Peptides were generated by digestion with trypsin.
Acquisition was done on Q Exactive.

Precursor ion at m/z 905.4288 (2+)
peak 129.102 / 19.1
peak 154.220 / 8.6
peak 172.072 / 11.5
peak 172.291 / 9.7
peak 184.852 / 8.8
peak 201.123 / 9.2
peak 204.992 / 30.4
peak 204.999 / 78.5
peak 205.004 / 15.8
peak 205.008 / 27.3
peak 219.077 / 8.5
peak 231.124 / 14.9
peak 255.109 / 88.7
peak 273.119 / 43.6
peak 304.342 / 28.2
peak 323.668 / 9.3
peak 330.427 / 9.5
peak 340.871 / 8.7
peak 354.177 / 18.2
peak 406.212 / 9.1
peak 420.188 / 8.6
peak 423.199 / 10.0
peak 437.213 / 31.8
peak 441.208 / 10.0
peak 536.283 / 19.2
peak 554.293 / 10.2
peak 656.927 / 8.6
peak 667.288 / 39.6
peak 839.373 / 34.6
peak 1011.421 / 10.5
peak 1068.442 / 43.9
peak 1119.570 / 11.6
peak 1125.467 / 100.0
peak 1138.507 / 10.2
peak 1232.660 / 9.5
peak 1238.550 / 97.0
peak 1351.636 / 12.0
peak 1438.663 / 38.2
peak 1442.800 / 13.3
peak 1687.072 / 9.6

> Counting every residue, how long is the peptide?
Residues: 18.

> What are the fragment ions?
y3 406.212 | y5 667.288 | y7 839.373 | y9 1011.421 | y10 1068.442 | y11 1125.467 | y12 1238.550 | y13 1351.636 | y14 1438.663 | b2 172.072 | b3 273.119 | y1-H2O 129.102 | b3-H2O 255.109 | b4-H2O 354.177 | b5-H2O 441.208 | b6-H2O 554.293 | int. TV 201.123

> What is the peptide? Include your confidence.
NGTVSIIGGGDTATC[Carbamidomethyl]C[Carbamidomethyl]VK
P(correct): 99%

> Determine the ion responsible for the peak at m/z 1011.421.
m/z: 1011.421 | Ion: y9 | Description: the last 9 residues (GDTATCCVK), charge 1+

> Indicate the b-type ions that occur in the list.
b2 and b3.

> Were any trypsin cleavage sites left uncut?
It has none.

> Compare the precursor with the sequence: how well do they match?
The theoretical m/z is 905.4271, which gives an error of +1.9 ppm.